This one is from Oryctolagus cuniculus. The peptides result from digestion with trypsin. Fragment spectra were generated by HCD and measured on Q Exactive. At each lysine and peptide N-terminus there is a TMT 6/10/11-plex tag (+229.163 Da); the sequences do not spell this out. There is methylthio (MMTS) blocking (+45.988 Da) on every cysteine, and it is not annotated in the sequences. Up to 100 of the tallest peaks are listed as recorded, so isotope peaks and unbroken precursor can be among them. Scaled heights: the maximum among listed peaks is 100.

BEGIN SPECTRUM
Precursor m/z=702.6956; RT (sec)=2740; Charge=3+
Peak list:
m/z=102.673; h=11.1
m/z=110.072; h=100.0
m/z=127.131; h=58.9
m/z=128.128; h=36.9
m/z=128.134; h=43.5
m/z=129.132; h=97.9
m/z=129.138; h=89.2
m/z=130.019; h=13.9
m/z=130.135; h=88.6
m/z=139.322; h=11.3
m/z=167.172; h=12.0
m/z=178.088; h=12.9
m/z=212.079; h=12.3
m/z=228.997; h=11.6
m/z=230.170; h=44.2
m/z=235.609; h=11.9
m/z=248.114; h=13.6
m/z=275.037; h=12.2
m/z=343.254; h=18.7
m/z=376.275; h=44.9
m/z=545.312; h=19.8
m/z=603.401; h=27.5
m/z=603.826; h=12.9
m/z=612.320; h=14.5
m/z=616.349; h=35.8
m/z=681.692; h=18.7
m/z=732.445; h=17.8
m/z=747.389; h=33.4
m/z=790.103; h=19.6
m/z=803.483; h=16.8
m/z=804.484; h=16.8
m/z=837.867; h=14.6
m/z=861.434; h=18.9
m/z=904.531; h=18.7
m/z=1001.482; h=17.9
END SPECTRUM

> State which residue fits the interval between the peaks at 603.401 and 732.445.
The separation is 129.044, consistent with glutamate (E) at residue mass 129.043.

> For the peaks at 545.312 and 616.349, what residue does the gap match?
A difference of 71.037 is observed; it matches alanine (A), residue mass 71.037.

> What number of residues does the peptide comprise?
Residue count: 15.

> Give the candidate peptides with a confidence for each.
ISDAMNM[Oxidation]GHTAEQVK, 0.99

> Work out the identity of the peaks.
376.275 -> y1 | 603.401 -> y3 | 732.445 -> y4 | 803.483 -> y5 | 904.531 -> y6 | 343.254 -> b1 | 545.312 -> b3 | 616.349 -> b4 | 747.389 -> b5 | 861.434 -> b6 | 110.072 -> H immonium | 230.170 -> tag ion | 127.131 -> tag reporter | 128.128 -> tag reporter | 128.134 -> tag reporter | 129.132 -> tag reporter | 129.138 -> tag reporter | 130.135 -> tag reporter | 804.484 -> y5 isotope

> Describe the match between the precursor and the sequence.
Taking 702.6956 as the calculated m/z, the error equals -0.1 ppm.

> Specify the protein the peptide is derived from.
Ubiquinone biosynthesis protein (G1THF1), residues 148 to 162.

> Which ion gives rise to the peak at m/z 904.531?
m/z 904.531 = y6; the last 6 residues (TAEQVK), charge 1+.

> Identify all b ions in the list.
b1, b3, b4, b5 and b6.